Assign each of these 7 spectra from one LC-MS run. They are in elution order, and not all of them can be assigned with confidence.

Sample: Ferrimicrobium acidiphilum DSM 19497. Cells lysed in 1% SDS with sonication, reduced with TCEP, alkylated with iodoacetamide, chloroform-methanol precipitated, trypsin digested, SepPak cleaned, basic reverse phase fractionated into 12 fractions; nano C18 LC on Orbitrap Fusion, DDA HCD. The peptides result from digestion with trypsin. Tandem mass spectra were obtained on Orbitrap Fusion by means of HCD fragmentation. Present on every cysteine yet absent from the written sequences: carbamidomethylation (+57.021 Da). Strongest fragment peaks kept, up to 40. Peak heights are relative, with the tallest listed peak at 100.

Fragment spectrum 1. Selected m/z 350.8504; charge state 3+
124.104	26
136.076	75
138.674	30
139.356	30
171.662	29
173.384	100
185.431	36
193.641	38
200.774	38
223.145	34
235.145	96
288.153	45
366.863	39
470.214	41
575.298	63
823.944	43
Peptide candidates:
1. GGVYVGAYHK | 0.60
Peak assignments:
124.104	26	unassigned
136.076	75	imm. Y
138.674	30	unassigned
139.356	30	unassigned
171.662	29	unassigned
173.384	100	unassigned
185.431	36	unassigned
193.641	38	unassigned
200.774	38	unassigned
223.145	34	unassigned
235.145	96	unassigned
288.153	45	y5^2+
366.863	39	unassigned
470.214	41	unassigned
575.298	63	y5
823.944	43	unassigned

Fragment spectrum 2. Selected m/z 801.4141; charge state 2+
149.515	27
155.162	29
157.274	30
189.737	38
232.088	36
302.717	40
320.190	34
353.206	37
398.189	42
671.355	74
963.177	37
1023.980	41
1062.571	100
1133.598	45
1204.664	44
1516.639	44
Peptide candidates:
1. M(ox)IHAAPETTSTIVSK | 0.90
Backbone bonds with an ion: 4 of 14
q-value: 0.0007
Peak assignments:
149.515	27	unassigned
155.162	29	unassigned
157.274	30	unassigned
189.737	38	unassigned
232.088	36	unassigned
302.717	40	unassigned
320.190	34	unassigned
353.206	37	unassigned
398.189	42	b3
671.355	74	y13^2+
963.177	37	unassigned
1023.980	41	unassigned
1062.571	100	y10
1133.598	45	y11
1204.664	44	y12
1516.639	44	unassigned

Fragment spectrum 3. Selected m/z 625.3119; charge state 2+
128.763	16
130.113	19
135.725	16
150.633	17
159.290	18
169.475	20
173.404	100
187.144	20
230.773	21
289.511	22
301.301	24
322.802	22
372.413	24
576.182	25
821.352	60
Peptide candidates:
1. LTTLADM(ox)PM(ox)PK | 0.60
Peak assignments:
128.763	16	unassigned
130.113	19	unassigned
135.725	16	unassigned
150.633	17	unassigned
159.290	18	unassigned
169.475	20	unassigned
173.404	100	unassigned
187.144	20	a2
230.773	21	unassigned
289.511	22	unassigned
301.301	24	unassigned
322.802	22	unassigned
372.413	24	unassigned
576.182	25	unassigned
821.352	60	y7

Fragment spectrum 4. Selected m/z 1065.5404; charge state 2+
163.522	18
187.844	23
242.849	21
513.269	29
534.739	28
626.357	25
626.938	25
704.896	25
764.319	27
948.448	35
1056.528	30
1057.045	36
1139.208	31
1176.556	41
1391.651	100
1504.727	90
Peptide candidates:
1. QALAEIISQVEALDMDEVR | 0.90
Backbone bonds with an ion: 6 of 18
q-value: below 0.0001
Peak assignments:
163.522	18	unassigned
187.844	23	unassigned
242.849	21	unassigned
513.269	29	b5
534.739	28	unassigned
626.357	25	b6
626.938	25	unassigned
704.896	25	unassigned
764.319	27	y6
948.448	35	y8
1056.528	30	precursor-H2O^2+
1057.045	36	precursor-NH3^2+
1139.208	31	unassigned
1176.556	41	y10
1391.651	100	y12
1504.727	90	y13

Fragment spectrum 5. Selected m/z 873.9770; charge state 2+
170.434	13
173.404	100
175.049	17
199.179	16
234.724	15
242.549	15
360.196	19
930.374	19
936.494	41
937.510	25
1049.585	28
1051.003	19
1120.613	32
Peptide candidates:
1. LLGDDLALAVLEAFMR | 0.60
Peak assignments:
170.434	13	unassigned
173.404	100	unassigned
175.049	17	unassigned
199.179	16	a2
234.724	15	unassigned
242.549	15	unassigned
360.196	19	unassigned
930.374	19	unassigned
936.494	41	y8
937.510	25	unassigned
1049.585	28	y9
1051.003	19	unassigned
1120.613	32	y10

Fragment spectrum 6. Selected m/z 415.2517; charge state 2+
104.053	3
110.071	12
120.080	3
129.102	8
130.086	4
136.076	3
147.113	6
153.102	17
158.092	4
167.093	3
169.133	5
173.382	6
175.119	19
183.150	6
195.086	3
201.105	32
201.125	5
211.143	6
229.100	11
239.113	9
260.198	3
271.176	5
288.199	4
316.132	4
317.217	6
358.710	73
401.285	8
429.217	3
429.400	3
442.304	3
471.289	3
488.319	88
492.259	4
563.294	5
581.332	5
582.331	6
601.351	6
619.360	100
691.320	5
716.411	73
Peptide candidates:
1. IPMSLIR | 0.99
Backbone bonds with an ion: 6 of 6
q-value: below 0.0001
Peak assignments:
104.053	3	imm. M
110.071	12	unassigned
120.080	3	unassigned
129.102	8	unassigned
130.086	4	unassigned
136.076	3	unassigned
147.113	6	unassigned
153.102	17	unassigned
158.092	4	y1-NH3
167.093	3	unassigned
169.133	5	unassigned
173.382	6	unassigned
175.119	19	y1
183.150	6	a2
195.086	3	unassigned
201.105	32	int(PM-CO)
201.125	5	int(SL)
211.143	6	b2
229.100	11	int(PM)
239.113	9	unassigned
260.198	3	unassigned
271.176	5	y2-NH3
288.199	4	y2
316.132	4	int(PMS)
317.217	6	unassigned
358.710	73	y6^2+
401.285	8	y3
429.217	3	b4
429.400	3	unassigned
442.304	3	unassigned
471.289	3	y4-NH3
488.319	88	y4
492.259	4	unassigned
563.294	5	unassigned
581.332	5	unassigned
582.331	6	unassigned
601.351	6	y5-H2O
619.360	100	y5
691.320	5	unassigned
716.411	73	y6

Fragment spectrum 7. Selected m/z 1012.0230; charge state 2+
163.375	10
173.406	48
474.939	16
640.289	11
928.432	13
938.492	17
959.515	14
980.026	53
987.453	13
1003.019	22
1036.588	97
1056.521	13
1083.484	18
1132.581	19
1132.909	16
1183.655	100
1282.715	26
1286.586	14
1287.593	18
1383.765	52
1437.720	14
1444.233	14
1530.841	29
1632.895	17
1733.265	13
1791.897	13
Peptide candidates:
1. FPM(ox)TFTVFPGQLFSLFK | 0.90
Backbone bonds with an ion: 6 of 16
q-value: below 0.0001
Peak assignments:
163.375	10	unassigned
173.406	48	unassigned
474.939	16	unassigned
640.289	11	b5
928.432	13	unassigned
938.492	17	y16^2+
959.515	14	unassigned
980.026	53	precursor-CH4SO^2+
987.453	13	b8
1003.019	22	precursor-H2O^2+
1036.588	97	y9
1056.521	13	unassigned
1083.484	18	unassigned
1132.581	19	unassigned
1132.909	16	unassigned
1183.655	100	y10
1282.715	26	y11
1286.586	14	unassigned
1287.593	18	unassigned
1383.765	52	y12
1437.720	14	unassigned
1444.233	14	unassigned
1530.841	29	y13
1632.895	17	unassigned
1733.265	13	unassigned
1791.897	13	unassigned